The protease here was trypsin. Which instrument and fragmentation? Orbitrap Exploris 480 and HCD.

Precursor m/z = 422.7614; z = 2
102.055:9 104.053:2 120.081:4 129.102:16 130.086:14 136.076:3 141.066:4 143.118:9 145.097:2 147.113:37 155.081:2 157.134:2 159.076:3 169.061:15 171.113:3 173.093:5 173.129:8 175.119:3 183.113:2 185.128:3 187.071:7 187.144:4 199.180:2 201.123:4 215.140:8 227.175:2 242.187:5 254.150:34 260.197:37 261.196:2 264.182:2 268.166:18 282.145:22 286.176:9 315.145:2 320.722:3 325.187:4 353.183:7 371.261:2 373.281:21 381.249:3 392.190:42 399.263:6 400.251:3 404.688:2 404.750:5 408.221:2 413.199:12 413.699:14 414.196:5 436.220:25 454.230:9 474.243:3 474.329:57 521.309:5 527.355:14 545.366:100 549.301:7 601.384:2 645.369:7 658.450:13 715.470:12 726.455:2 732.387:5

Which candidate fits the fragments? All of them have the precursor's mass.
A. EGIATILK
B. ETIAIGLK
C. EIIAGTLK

A, peptide EGIATILK. The b and y ion matches total 8 for A, 3 for B and 3 for C.

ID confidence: 99%
Peak labels: [(147.113, "y1"), (260.197, "y2"), (373.281, "y3"), (474.329, "y4"), (545.366, "y5"), (658.450, "y6"), (715.470, "y7"), (187.071, "b2"), (129.102, "y1-H2O"), (130.086, "y1-NH3"), (242.187, "y2-H2O"), (527.355, "y5-H2O"), (264.182, "y5-H2O++"), (320.722, "y6-H2O++"), (169.061, "b2-H2O"), (282.145, "b3-H2O"), (353.183, "b4-H2O"), (454.230, "b5-H2O"), (102.055, "a1"), (159.076, "a2"), (143.118, "internal GI-CO"), (145.097, "internal AT-CO"), (155.081, "internal AT-H2O"), (157.134, "internal IA-CO"), (171.113, "internal GI"), (173.093, "internal AT"), (185.128, "internal IA"), (187.144, "internal TI-CO"), (199.180, "internal IL-CO"), (215.140, "internal TI"), (227.175, "internal IL"), (268.166, "internal IAT-H2O"), (286.176, "internal IAT"), (399.263, "internal IATI")]